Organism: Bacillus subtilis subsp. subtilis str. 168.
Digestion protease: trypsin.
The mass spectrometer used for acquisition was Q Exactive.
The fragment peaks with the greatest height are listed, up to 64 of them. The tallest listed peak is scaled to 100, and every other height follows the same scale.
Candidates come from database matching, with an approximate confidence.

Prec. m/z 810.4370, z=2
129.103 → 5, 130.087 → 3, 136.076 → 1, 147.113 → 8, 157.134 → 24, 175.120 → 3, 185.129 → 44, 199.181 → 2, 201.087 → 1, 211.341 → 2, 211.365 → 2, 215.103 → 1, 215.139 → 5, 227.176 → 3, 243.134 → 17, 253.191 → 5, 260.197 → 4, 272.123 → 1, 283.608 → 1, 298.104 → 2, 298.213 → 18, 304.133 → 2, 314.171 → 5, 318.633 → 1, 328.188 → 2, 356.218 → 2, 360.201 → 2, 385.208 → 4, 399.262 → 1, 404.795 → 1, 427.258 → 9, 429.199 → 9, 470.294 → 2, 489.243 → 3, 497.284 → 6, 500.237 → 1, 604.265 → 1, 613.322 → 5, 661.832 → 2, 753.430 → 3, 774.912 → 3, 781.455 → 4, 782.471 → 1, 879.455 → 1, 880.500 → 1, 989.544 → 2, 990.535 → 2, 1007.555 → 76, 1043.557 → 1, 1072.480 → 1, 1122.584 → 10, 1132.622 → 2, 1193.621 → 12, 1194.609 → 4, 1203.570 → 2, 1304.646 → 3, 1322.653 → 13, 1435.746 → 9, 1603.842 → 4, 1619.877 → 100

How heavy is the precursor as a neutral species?
M = (m/z − 1.00728) × 2 = 1618.859 Da.

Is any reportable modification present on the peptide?
No reportable modification.

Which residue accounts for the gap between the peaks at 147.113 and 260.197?
With a residue mass of 113.084, leucine or isoleucine (L/I) matches the gap of 113.084.

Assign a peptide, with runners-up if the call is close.
ALLEADPEYRTTLK
Match probability: 99%

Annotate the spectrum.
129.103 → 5 [y1-18], 130.087 → 3 [y1-17], 136.076 → 1 [imm(Y)], 147.113 → 8 [y1], 157.134 → 24 [a2], 175.120 → 3 [unassigned], 185.129 → 44 [b2], 199.181 → 2 [internal LL-28], 201.087 → 1 [internal EA], 211.341 → 2 [unassigned], 211.365 → 2 [unassigned], 215.103 → 1 [unassigned], 215.139 → 5 [internal TL], 227.176 → 3 [internal LL], 243.134 → 17 [internal LE], 253.191 → 5 [unassigned], 260.197 → 4 [y2], 272.123 → 1 [unassigned], 283.608 → 1 [unassigned], 298.104 → 2 [unassigned], 298.213 → 18 [b3], 304.133 → 2 [unassigned], 314.171 → 5 [internal LEA], 318.633 → 1 [unassigned], 328.188 → 2 [unassigned], 356.218 → 2 [internal LLE], 360.201 → 2 [unassigned], 385.208 → 4 [unassigned], 399.262 → 1 [a4], 404.795 → 1 [unassigned], 427.258 → 9 [b4], 429.199 → 9 [internal LEAD], 470.294 → 2 [unassigned], 489.243 → 3 [unassigned], 497.284 → 6 [unassigned], 500.237 → 1 [unassigned], 604.265 → 1 [unassigned], 613.322 → 5 [b6], 661.832 → 2 [y11^2], 753.430 → 3 [unassigned], 774.912 → 3 [y13^2], 781.455 → 4 [y6], 782.471 → 1 [unassigned], 879.455 → 1 [unassigned], 880.500 → 1 [unassigned], 989.544 → 2 [y8-18], 990.535 → 2 [y8-17], 1007.555 → 76 [y8], 1043.557 → 1 [unassigned], 1072.480 → 1 [unassigned], 1122.584 → 10 [y9], 1132.622 → 2 [unassigned], 1193.621 → 12 [y10], 1194.609 → 4 [unassigned], 1203.570 → 2 [unassigned], 1304.646 → 3 [y11-18], 1322.653 → 13 [y11], 1435.746 → 9 [y12], 1603.842 → 4 [unassigned], 1619.877 → 100 [prec]

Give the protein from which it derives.
Small ribosomal subunit protein uS9 (rpsI, P21470), residues 86 to 99.

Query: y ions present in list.
y1, y2, y6, y8, y9, y10, y11, y12 and y13.

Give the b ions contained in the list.
b2, b3, b4 and b6.